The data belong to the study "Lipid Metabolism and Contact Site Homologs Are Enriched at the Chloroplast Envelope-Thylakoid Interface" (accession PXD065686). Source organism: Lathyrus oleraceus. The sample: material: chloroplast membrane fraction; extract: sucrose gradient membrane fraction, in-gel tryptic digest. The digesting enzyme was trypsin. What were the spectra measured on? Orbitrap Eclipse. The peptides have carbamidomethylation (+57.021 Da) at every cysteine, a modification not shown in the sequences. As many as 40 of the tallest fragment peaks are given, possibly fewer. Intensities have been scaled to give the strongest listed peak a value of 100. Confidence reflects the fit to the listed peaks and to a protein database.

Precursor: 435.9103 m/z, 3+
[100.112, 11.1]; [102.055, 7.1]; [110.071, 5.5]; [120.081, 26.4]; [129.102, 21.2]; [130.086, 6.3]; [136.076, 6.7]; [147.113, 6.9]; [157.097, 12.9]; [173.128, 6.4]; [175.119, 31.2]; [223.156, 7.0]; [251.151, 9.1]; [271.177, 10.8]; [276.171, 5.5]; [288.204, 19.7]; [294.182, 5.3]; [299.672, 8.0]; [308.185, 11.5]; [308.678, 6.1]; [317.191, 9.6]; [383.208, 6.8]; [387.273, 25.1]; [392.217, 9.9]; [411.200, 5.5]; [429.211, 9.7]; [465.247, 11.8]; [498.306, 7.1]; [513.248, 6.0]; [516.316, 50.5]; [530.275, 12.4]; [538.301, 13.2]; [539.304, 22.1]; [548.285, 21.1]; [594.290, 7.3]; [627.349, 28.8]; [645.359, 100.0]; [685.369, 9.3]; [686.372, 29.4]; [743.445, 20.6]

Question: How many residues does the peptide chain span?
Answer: Number of residues: 11.

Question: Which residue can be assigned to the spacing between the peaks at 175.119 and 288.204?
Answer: The gap equals 113.085 and corresponds to leucine or isoleucine (L/I), which has a residue mass of 113.084.

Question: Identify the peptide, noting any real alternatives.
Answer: FKGQSIEEVLR
Certainty: 0.99

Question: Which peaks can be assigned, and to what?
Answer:
  102.055 imm(E)
  120.081 imm(F)
  175.119 y1
  271.177 y2-NH3
  276.171 b2
  288.204 y2
  387.273 y3
  498.306 y4-H2O
  516.316 y4
  530.275 b5-H2O
  548.285 b5
  627.349 y5-H2O
  645.359 y5

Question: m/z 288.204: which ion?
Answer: m/z 288.204 is identified as y2, representing the last 2 residues (LR), charge 1+.

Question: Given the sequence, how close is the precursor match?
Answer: The calculated m/z is 435.9102, so the error is +0.2 ppm.

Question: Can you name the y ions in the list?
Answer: y1, y2, y3, y4 and y5.

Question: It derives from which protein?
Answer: Uncharacterized protein (KIW84_061211, A0A9D5A426, Pisum sativum), residues 145 to 155.